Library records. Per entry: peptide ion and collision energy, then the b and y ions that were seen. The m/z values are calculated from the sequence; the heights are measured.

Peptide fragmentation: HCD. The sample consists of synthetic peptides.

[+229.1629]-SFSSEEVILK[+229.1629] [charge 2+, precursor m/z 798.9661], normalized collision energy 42
317.202=53 [b1]
376.276=65 [y1]
464.271=25 [b2]
489.360=48 [y2]
551.303=22 [b3]
602.444=26 [y3]
638.335=15 [b4]
701.512=11 [y4]
767.377=42 [b5]
830.555=8 [y5]
896.420=100 [b6]
959.597=4 [y6]
995.488=50 [b7]
1046.630=3 [y7]
1108.572=20 [b8]
1133.661=3 [y8]

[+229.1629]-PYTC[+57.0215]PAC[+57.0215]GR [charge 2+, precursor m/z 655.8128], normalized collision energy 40
175.119=100 [y1]
232.140=15 [y2]
392.171=7 [y3]
490.286=16 [b2]
560.261=26 [y5]
591.334=21 [b3]
720.292=11 [y6]
751.365=41 [b4]
821.339=11 [y7]
848.417=2 [b5]
919.455=11 [b6]
984.403=8 [y8]
1079.485=5 [b7]
1136.507=18 [b8]

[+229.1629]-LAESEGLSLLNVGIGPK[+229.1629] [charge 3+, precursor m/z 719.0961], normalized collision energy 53
343.254=48 [b1]
376.276=42 [y1]
414.291=46 [b2]
473.328=39 [y2]
530.350=56 [y3]
543.334=64 [b3]
630.366=33 [b4]
643.434=8 [y4]
700.456=15 [y5]
759.409=54 [b5]
816.430=100 [b6]
929.514=17 [b7]
1016.546=18 [b8]

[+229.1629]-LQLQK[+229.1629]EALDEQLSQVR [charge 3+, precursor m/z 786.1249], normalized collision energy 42
175.119=95 [y1]
274.187=18 [y2]
343.254=95 [b1]
402.246=11 [y3]
471.313=100 [b2]
489.278=22 [y4]
535.360=21 [b5++]
584.397=31 [b3]
599.882=45 [b6++]
602.362=12 [y5]
635.400=34 [b7++]
691.942=15 [b8++]
712.456=25 [b4]
730.421=27 [y6]
749.456=55 [b9++]
813.977=20 [b10++]
859.463=70 [y7]
878.006=17 [b11++]
886.989=5 [y13++]
934.548=2 [b12++]
943.531=4 [y14++]
974.490=15 [y8]
978.064=1 [b13++]
1007.560=4 [y15++]
1087.574=11 [y9]
1091.628=4 [b15++]
1158.611=19 [y10]
1198.756=1 [b6]
1287.654=8 [y11]

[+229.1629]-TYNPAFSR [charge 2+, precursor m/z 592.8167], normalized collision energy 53
175.119=52 [y1]
262.151=12 [y2]
331.218=63 [b1]
409.219=5 [y3]
480.257=3 [y4]
494.281=55 [b2]
577.309=13 [y5]
608.324=100 [b3]
691.352=2 [y6]
705.377=5 [b4]
776.414=2 [b5]
854.416=1 [y7]

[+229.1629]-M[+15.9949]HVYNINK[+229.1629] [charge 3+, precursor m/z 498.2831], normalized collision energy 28
257.636=14 [b2++]
302.205=4 [y3++]
307.170=43 [b3++]
359.226=3 [y4++]
376.276=20 [y1]
388.702=31 [b4++]
440.758=6 [y5++]
445.723=93 [b5++]
490.319=100 [y2]
502.265=27 [b6++]
514.265=41 [b2]
559.287=5 [b7++]
603.403=27 [y3]
613.333=18 [b3]
717.446=31 [y4]
776.396=5 [b4]
880.509=12 [y5]
890.439=5 [b5]

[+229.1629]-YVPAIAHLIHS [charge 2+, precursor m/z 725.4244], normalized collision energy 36
243.109=59 [y2]
339.190=1 [y6++]
356.193=14 [y3]
393.234=27 [b1]
469.277=5 [y4]
491.290=100 [b7++]
492.302=57 [b2]
547.832=38 [b8++]
589.355=2 [b3]
604.374=14 [b9++]
606.336=4 [y5]
660.392=25 [b4]
672.903=3 [b10++]
677.373=2 [y6]
773.476=27 [b5]
844.513=85 [b6]
958.547=3 [y9]
981.572=17 [b7]
1094.656=9 [b8]
1207.740=4 [b9]